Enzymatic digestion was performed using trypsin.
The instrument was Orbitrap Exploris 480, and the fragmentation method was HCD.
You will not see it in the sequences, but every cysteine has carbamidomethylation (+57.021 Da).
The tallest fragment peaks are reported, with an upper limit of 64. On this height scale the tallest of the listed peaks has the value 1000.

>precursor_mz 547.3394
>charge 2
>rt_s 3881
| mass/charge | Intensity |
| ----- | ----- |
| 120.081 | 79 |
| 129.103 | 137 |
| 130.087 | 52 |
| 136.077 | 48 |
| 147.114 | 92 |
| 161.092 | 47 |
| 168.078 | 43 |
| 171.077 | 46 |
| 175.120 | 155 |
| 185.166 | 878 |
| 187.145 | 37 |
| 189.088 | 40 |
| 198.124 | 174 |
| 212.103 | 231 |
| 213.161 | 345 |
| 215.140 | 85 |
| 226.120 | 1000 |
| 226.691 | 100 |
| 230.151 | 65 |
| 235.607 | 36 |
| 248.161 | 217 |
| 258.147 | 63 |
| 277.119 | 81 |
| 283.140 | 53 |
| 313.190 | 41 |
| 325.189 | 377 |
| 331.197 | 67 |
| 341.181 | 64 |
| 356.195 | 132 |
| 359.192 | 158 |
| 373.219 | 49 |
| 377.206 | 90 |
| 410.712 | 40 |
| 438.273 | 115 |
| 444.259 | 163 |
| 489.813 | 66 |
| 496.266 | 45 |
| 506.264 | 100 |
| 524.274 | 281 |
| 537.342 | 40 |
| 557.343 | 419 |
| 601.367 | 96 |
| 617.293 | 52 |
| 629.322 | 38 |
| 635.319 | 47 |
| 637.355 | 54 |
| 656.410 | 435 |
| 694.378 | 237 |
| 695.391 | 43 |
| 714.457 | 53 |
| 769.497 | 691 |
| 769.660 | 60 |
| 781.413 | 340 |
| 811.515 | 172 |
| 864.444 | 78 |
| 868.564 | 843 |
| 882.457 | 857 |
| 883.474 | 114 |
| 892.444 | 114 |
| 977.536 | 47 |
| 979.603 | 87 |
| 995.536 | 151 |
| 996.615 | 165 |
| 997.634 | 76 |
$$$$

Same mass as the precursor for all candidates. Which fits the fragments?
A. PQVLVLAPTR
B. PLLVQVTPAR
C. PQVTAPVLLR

A (PQVLVLAPTR).

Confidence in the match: almost certain
Fragment assignments:
* 175.12 = y1
* 185.17 = int VL-CO
* 198.12 = a2
* 213.16 = int VL
* 226.12 = b2
* 325.19 = b3
* 356.20 = y3-NH3
* 373.22 = y3
* 438.27 = b4
* 444.26 = y4
* 489.81 = y9-H2O^2
* 537.34 = b5
* 557.34 = y5
* 656.41 = y6
* 769.50 = y7
* 868.56 = y8
* 979.60 = y9-NH3
* 996.62 = y9